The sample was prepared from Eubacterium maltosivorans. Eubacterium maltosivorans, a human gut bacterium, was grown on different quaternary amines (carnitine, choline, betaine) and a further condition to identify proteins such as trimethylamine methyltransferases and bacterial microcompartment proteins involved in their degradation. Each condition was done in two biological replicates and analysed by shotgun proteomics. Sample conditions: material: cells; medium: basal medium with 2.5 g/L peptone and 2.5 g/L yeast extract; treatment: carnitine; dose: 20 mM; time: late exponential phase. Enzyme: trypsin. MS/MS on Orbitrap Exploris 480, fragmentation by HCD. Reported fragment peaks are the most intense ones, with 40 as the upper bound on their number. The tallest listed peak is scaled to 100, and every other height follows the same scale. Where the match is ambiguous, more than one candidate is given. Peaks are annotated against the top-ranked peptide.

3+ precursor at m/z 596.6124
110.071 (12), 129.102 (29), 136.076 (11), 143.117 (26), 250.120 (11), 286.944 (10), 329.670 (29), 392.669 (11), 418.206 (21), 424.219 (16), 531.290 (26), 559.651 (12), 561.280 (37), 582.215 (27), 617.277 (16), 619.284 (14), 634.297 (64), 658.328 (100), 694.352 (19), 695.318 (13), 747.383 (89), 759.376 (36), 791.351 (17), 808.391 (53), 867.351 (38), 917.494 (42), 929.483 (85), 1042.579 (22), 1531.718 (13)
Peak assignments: y6 808.391, b8 867.351, b5 582.215, y4 531.290, y3 418.206, y5 694.352, immonium H 110.071, immonium Y 136.076
First choice: HEEADLDGLNYLENR
Match confidence: 90%
Could also be: nothing close
Molecular formula: C75H114N22O29
Calculated monoisotopic mass: 1786.8122 Da
Error: +1.8 ppm
Share of listed intensity explained: 23%
Backbone bonds with an ion: 6 of 14
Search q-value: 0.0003
Protein: Glucose-6-phosphate isomerase (pgi, A0A4V1GLI7)
Position in protein: 337-351
Order taken from the database: H1-D5, L6-G8, E13-R15
Likely co-fragmented peptide: KPMYNILGITPHNYK, charge 3, m/z 596.99; its peaks: y3 424.219, y4 561.280, y5 658.328, b6 747.383, y6 759.376, b8 917.494, y8 929.483